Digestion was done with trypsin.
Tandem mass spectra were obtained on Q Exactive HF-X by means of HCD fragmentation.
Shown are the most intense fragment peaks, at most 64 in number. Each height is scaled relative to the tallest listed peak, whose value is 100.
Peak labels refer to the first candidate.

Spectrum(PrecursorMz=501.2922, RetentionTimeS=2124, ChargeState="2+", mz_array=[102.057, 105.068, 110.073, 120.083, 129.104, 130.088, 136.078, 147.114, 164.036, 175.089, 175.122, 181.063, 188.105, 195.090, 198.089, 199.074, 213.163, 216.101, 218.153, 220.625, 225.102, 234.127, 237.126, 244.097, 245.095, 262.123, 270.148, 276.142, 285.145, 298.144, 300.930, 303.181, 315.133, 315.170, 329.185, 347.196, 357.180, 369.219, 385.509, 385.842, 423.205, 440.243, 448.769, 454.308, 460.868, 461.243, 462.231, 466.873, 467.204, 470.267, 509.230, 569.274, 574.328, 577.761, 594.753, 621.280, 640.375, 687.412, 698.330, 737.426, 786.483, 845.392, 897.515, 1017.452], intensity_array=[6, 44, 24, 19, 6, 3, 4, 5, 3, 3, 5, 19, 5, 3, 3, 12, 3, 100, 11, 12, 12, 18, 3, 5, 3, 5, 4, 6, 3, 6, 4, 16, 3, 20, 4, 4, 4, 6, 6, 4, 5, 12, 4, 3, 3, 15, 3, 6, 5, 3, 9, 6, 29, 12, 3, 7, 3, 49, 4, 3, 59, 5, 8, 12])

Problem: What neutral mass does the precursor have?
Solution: The m/z less the proton mass (1.00728), all multiplied by 2, is 1000.570 Da.

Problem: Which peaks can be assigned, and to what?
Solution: y1 = 147.114, y2 = 218.153, y3 = 347.196, y4 = 461.243, y5 = 574.328, y6 = 687.412, y7 = 786.483, b2 = 216.101, b3 = 315.170, y1-H2O = 129.104, y1-NH3 = 130.088, y3-H2O = 329.185, y8-NH3 = 897.515, y8-H2O++ = 448.769, b2-H2O = 198.089, b2-NH3 = 199.074, b3-NH3 = 298.144, a2 = 188.105, VL internal = 213.163, NE internal = 244.097, NEA internal = 315.133, LNE internal = 357.180, QVLL internal = 454.308, LLNE internal = 470.267, imm E = 102.057

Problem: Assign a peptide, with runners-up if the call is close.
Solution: SQVLLNEAK - confident

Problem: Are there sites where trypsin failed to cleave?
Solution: No missed cleavages.

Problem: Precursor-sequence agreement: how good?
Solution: +14.5 ppm, based on a calculated m/z of 501.2849.

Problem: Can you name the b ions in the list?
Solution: b2 and b3.

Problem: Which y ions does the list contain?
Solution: y1, y2, y3, y4, y5, y6 and y7.